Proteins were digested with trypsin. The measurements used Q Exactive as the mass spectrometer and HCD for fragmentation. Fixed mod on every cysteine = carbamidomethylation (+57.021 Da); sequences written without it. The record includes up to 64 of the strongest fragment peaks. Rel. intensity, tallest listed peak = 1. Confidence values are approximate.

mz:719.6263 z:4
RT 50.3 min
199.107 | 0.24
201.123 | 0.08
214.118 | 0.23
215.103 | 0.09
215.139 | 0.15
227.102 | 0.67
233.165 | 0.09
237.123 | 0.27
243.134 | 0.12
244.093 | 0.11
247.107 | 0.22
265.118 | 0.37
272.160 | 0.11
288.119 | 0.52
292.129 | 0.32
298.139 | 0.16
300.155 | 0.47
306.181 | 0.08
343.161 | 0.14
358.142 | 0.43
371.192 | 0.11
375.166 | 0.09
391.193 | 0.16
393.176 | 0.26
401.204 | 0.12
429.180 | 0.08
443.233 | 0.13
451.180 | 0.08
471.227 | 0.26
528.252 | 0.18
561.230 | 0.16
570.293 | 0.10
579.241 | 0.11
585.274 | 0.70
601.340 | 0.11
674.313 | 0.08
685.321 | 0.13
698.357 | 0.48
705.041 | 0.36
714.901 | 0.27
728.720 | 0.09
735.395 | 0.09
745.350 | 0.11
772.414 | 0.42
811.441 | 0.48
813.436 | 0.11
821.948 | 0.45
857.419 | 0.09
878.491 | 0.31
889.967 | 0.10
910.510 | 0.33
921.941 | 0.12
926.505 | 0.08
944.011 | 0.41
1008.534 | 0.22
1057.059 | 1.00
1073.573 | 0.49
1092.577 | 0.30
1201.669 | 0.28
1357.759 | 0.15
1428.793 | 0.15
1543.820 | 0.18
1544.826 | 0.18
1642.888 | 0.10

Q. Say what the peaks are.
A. 391.193 -> y3 +SER; 528.252 -> y4 +H; 585.274 -> y5 +G; 698.357 -> y6 +I; 811.441 -> y7 +I; 910.510 -> y8 +V; 1073.573 -> y9 +Y; 1201.669 -> y10 +K; 601.340 -> y10^2; 1357.759 -> y12 +GV; 1428.793 -> y13 +A; 714.901 -> y13^2; 1543.820 -> y14 +D; 772.414 -> y14^2; 1642.888 -> y15 +V; 821.948 -> y15^2; 878.491 -> y16^2 +L; 944.011 -> y17^2 +M; 1008.534 -> y18^2 +E; 1057.059 -> y19^2 +P; 705.041 -> y19^3; 1092.577 -> y20^2 +A; 728.720 -> y20^3; 292.129 -> b3 +GAY; 393.176 -> b4 +T; 579.241 -> b6 +GE; 813.436 -> y15-17^2; 375.166 -> b4-18; 561.230 -> b6-18; 674.313 -> b7-18; 745.350 -> b8-18; 199.107 -> int(PE-28); 215.103 -> int(VD); 215.139 -> int(EI-28); 227.102 -> int(PE); 237.123 -> int(YT-28); 243.134 -> int(EI); 244.093 -> int(DAG); 247.107 -> int(YT-18); 265.118 -> int(YT); 288.119 -> int(TGE); 298.139 -> int(APE); 300.155 -> int(GEI); 343.161 -> int(VDAG); 358.142 -> int(PEM); 371.192 -> int(GEIA); 401.204 -> int(TGEI); 429.180 -> int(APEM); 451.180 -> int(YTGE); 471.227 -> int(PEML); 570.293 -> int(PEMLV); 685.321 -> int(PEMLVD); 1544.826 -> y14 13C

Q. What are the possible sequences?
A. GAYTGEIAPEMLVDAGVKYVIIGHSER
Confidence in the match: high

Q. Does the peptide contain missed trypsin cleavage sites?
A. Number missed: 1, directly after K18.

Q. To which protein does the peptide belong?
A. Triosephosphate isomerase (tpiA, C7GDN1), residues 72 to 98.

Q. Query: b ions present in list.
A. b3, b4 and b6.

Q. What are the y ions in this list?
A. y3, y4, y5, y6, y7, y8, y9, y10, y12, y13, y14, y15, y16, y17, y18, y19 and y20.